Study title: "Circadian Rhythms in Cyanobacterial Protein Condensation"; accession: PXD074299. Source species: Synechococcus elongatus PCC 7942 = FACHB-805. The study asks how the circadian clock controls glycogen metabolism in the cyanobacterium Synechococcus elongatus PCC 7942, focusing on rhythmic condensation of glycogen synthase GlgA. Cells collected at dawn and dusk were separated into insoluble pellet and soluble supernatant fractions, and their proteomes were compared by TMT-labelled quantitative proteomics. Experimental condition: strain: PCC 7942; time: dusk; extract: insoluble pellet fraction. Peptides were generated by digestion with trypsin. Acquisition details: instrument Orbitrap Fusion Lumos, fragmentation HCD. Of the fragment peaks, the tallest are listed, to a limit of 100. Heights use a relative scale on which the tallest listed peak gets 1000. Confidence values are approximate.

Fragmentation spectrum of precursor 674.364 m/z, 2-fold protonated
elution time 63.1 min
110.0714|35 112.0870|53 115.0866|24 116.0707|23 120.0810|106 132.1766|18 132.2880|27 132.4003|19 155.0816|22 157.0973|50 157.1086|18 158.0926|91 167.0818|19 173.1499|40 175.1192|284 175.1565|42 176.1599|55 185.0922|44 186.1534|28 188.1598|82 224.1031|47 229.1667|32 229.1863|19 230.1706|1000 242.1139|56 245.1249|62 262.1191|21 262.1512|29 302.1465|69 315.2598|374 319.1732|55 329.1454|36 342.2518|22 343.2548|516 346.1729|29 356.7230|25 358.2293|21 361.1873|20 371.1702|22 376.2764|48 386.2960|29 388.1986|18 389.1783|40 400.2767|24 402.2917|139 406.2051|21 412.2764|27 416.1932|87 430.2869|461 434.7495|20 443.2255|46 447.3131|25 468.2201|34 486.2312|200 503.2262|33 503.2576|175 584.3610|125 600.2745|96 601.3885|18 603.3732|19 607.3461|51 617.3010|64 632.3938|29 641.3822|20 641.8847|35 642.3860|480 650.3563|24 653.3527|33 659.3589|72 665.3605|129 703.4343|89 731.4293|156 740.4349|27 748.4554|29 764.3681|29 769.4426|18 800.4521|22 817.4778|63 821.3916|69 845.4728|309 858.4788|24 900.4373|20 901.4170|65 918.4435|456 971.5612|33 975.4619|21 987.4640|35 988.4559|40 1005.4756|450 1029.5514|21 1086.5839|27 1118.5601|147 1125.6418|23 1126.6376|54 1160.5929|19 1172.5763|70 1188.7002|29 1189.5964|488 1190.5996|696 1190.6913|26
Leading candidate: (tmt)-LSPGFNPSGSR - very high, 99%
PTMs: a TMT 6/10/11-plex tag on the N-terminus
Monoisotopic mass: 1346.7146 Da
Explained intensity: 66%
Cleavages seen: 10 of 10
Observed mass: 1346.713 Da
Residues whose order the peaks leave open: none
Assigned peaks: 175.12 = y1, 262.15 = y2, 319.17 = y3, 406.21 = y4, 503.26 = y5, 617.30 = y6, 764.37 = y7, 821.39 = y8, 918.44 = y9, 1005.48 = y10, 343.25 = b1, 430.29 = b2, 584.36 = b4, 731.43 = b5, 845.47 = b6, 1029.55 = b8, 1086.58 = b9, 157.11 = y1-18, 158.09 = y1-17, 245.12 = y2-17, 302.15 = y3-17, 388.20 = y4-18, 389.18 = y4-17, 486.23 = y5-17, 600.27 = y6-17, 900.44 = y9-18, 901.42 = y9-17, 987.46 = y10-18, 988.46 = y10-17, 412.28 = b2-18, 315.26 = a1, 402.29 = a2, 703.43 = a5, 817.48 = a6, 665.36 = prec-18^2, 155.08 = internal-PG, 157.10 = internal-SP-28, 167.08 = internal-SP-18, 185.09 = internal-SP, 224.10 = internal-SPG-18, 242.11 = internal-SPG, 262.12 = internal-FN, 329.15 = internal-PSGS, 416.19 = internal-PGFN, 112.09 = R-17 immonium, 120.08 = F immonium, 230.17 = cleaved tag